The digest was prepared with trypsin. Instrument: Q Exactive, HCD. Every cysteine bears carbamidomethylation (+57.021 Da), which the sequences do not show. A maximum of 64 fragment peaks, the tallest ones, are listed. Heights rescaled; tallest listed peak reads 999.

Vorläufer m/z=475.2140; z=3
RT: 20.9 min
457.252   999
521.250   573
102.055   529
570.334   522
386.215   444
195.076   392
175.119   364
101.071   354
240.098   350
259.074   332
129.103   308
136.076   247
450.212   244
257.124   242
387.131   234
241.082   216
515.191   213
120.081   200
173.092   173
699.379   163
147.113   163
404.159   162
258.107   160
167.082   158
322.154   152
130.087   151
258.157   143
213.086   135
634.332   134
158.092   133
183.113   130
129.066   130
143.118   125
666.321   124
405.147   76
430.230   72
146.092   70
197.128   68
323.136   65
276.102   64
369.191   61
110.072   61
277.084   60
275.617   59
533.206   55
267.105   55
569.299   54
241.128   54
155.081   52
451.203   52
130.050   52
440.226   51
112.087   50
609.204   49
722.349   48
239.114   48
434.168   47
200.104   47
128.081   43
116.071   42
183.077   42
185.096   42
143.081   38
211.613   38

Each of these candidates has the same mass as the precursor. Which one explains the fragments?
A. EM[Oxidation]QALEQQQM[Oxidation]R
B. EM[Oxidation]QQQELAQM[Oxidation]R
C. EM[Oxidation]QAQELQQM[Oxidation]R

It's B: EM[Oxidation]QQQELAQM[Oxidation]R. Matching the b and y ions to the spectrum gives 5 for A, 8 for B and 5 for C.

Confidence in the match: confident, 99%
Fragment matches: imm Q = 101.071 | a1 = 102.055 | imm R-NH3 = 112.087 | y1-NH3 = 158.092 | y1 = 175.119 | b2-CH4SO = 213.086 | y2-CH4SO = 258.157 | b2-H2O = 259.074 | b2 = 277.084 | y2 = 322.154 | y3-CH4SO = 386.215 | b3-H2O = 387.131 | internal M[Oxidation]QQ = 404.159 | b3 = 405.147 | y3 = 450.212 | y4-CH4SO = 457.252 | b4-H2O = 515.191 | y4 = 521.250 | b4 = 533.206 | y5-CH4SO = 570.334 | y5 = 634.332 | y6-CH4SO = 699.379